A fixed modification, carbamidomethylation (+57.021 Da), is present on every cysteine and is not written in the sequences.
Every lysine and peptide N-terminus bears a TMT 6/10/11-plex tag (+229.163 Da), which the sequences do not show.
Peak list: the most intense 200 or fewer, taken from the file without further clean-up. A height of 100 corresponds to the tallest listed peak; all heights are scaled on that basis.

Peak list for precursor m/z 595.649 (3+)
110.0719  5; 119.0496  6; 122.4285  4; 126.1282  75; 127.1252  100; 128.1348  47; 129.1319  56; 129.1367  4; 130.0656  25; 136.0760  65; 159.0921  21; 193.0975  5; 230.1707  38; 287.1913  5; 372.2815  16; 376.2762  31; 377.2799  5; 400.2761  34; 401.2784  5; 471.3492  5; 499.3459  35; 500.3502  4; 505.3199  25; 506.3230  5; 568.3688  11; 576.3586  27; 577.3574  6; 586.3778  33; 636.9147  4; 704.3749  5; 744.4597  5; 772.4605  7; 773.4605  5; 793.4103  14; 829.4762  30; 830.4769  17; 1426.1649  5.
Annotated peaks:
y1 +K 376.28
y2 +E 505.32
y3 +A 576.36
y5 +GC 793.41
b1 +G 287.19
b2 +I 400.28
b3 +V 499.35
b4 +S 586.38
b5 +W 772.46
b6 +G 829.48
b4-H2O 568.37
a2 372.28
a3 471.35
a5 744.46
immonium Y 136.08
immonium W 159.09
intact tag 230.17
reporter 126.13
reporter 127.13
reporter 128.13
reporter 129.13
reporter 129.14
y1+i 377.28
b2+i 401.28
b3+i 500.35
y2+i 506.32
y3+i 577.36
b5+i 773.46
b6+i 830.48
Interpretation: GIVSWGYGCAEK
Est. probability: 0.99
PTMs: only the fixed ones
Monoisotopic mass: 1783.9333 Da
Protein: trypsin (prss59.1, F1R894)
Protein positions: 208-219
Protein's organism: Danio rerio
Neutral mass: 1783.925 Da
Cleavage: one end was not made by the enzyme

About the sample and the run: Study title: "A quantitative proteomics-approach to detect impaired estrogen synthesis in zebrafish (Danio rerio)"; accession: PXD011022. Organism of origin: Danio rerio. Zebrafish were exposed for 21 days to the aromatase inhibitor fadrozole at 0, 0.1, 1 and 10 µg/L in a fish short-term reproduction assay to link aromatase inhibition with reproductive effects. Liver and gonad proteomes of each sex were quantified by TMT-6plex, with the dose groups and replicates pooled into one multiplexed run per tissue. Conditions of this sample: material: liver; time: 21 days exposure. The enzyme used for digestion was trypsin. These spectra were measured on Q Exactive.